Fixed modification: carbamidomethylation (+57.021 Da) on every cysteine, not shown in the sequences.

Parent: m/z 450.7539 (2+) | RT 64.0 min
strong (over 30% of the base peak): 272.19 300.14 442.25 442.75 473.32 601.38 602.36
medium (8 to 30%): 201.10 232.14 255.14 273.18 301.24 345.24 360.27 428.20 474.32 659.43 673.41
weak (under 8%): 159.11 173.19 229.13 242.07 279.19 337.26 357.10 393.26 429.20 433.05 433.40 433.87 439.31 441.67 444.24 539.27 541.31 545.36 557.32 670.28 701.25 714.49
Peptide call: WLQLQGR - 99%
Modifications: none | Formula: C41H65N13O10 | Backbone bonds with an ion: 5 of 6 | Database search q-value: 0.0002 | Source protein: Calmodulin (AB1Y20_003861, A0AB34J7S2) | Location: 1385-1391 | Protein's organism: Prymnesium parvum | Precursor neutral mass: 899.493 Da | Order not shown by the fragments: G6-R7
Peak annotations: 601.38 (y5+), 442.25 (prec-H2O++), 300.14 (b2+), 272.19 (a2+), 473.32 (y4+), 602.36 (y5+ isotope), 232.14 (y2+), 428.20 (b3+), 360.27 (y3+), 474.32 (y4+ isotope), 541.31 (b4+), 714.49 (y6+), 429.20 (b3+ isotope)

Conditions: Organism(s): Prymnesium parvum. Proteolytic enzyme: trypsin. Mass spectrometer: Orbitrap Fusion. Fragmentation method: CID. Fragment m/z values are accurate only to about 0.5.